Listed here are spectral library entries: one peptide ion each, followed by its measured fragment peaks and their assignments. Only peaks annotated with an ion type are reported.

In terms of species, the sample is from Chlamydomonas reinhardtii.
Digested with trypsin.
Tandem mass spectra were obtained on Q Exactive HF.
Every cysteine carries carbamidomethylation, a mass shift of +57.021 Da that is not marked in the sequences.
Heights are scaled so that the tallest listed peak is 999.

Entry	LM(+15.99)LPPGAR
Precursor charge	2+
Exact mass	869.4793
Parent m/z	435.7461
mz | RelativeIntensity | Annotation
--- | --- | ---
175.119 | 185 | y1
197.128 | 46 | b2-CH4SO
261.126 | 145 | b2
374.206 | 119 | b3
400.228 | 117 | y4
480.262 | 95 | y5-NH3
497.282 | 873 | y5
610.368 | 999 | y6
Match probability: 0.95